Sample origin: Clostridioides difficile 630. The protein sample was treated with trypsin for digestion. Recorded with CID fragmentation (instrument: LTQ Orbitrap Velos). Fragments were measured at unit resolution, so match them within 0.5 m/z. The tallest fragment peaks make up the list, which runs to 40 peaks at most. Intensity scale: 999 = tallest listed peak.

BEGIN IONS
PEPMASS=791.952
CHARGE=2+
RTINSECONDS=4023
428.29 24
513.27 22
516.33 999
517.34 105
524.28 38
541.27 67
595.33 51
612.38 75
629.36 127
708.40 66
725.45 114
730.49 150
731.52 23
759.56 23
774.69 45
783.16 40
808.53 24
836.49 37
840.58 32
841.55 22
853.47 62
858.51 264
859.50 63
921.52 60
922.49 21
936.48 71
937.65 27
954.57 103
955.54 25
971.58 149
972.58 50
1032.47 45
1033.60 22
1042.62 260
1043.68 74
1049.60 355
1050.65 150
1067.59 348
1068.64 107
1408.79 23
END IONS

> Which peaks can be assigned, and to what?
ion	m/z
y4	516.33
y5 +I	629.36
y6 +T	730.49
y7 +Q	858.51
y8 +I	971.58
y9 +A	1042.62
b4	428.29
b5 +I	541.27
b7 +AI	725.45
b8 +Q	853.47
b9 +T	954.57
b10 +I	1067.59
b13 +PML	1408.79
y7-H2O	840.58
b5-NH3	524.28
b6-NH3	595.33
b7-NH3	708.40
b8-NH3	836.49
b9-H2O	936.48
b10-H2O	1049.60
precursor-H2O++	783.16
y4 isotope	517.34
y6 isotope	731.52
y7 isotope	859.50
b9 isotope	955.54
y8 isotope	972.58
y9 isotope	1043.68
b10-H2O isotope	1050.65
b10 isotope	1068.64

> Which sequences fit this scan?
IAENIAIQTIPMLR
How sure: 0.99
Runners-up: none close